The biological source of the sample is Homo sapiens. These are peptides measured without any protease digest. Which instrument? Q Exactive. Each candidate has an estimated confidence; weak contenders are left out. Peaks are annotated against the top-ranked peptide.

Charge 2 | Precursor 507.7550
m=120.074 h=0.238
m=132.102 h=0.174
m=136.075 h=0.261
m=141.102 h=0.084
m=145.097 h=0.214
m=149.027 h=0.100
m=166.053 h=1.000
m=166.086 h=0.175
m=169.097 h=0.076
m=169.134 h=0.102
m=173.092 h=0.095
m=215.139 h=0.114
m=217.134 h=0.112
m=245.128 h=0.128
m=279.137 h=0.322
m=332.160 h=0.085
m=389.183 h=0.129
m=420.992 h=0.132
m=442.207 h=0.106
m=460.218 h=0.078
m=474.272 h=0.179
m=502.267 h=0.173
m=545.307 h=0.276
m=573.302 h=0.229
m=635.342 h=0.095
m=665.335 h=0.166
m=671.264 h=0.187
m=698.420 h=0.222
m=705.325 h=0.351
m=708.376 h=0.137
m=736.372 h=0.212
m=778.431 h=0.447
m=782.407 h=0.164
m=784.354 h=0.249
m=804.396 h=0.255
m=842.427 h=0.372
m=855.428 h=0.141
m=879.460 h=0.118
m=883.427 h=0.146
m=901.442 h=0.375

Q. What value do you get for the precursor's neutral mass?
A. A neutral mass of 1013.495 Da follows from (m/z − 1.00728) × 2.

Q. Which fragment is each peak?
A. y(1) (166.05), y(2) (279.14), b(2) (169.10), b(5) (460.22), b(6) (573.30), b(7) (736.37), y(2)-64 (215.14), y(6)-64 (635.34), y(7)-64 (782.41), y(8)-64 (879.46), a(2) (141.10), a(6) (545.31), a(7) (708.38), PFS internal (332.16), PFSG internal (389.18), PFSGI internal (502.27), imm Y (136.08)

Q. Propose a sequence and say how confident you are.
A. APFSGIYLM[+15.9949]
Estimated probability: 0.99

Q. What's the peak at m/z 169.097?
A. m/z 169.097 = b(2); the first 2 residues (AP), charge 1+.

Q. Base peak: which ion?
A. Assignment for m/z 166.053: y(1), i.e. the last residue (M), charge 1+.

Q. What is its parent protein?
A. Mitochondrial glycine transporter (SLC25A38, Q96DW6), residues 189 to 197.

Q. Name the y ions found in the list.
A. y1 and y2.